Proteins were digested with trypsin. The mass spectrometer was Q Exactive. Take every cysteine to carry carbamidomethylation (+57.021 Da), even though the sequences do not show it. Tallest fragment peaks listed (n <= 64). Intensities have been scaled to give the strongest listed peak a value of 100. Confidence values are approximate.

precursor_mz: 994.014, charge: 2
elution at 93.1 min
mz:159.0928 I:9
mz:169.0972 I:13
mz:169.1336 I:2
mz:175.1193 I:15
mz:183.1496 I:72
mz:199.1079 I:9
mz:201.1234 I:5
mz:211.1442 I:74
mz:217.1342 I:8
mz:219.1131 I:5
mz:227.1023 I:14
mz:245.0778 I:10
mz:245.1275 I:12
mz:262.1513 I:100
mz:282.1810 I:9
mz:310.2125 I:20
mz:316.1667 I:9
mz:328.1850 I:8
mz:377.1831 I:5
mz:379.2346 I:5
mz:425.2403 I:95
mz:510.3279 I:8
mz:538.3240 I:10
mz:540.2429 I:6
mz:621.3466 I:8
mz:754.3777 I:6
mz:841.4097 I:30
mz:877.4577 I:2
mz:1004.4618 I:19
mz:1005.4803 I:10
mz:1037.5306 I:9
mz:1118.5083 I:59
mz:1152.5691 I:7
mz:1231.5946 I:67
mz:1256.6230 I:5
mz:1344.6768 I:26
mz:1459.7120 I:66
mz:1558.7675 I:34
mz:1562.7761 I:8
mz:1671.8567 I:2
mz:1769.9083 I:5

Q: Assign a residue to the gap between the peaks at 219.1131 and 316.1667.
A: The residue matching the gap of 97.0536 is proline (P), residue mass 97.0528.

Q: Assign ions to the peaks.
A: 175.1193 [y1] | 262.1513 [y2] | 377.1831 [y3] | 540.2429 [y4] | 754.3777 [y6] | 841.4097 [y7] | 1004.4618 [y8] | 1118.5083 [y9] | 1231.5946 [y10] | 1344.6768 [y11] | 1459.7120 [y12] | 1558.7675 [y13] | 1671.8567 [y14] | 219.1131 [b2] | 316.1667 [b3] | 245.1275 [y2-NH3] | 169.0972 [internal AP] | 183.1496 [internal PL-CO] | 211.1442 [internal PL] | 282.1810 [internal APL] | 310.2125 [internal PLV] | 328.1850 [internal LVD] | 425.2403 [internal PLVD] | 538.3240 [internal PLVDI]

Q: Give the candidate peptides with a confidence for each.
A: FAPLVDIINYSTLYDSR
Confidence: firm, 99%

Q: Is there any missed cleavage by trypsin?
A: No site was missed.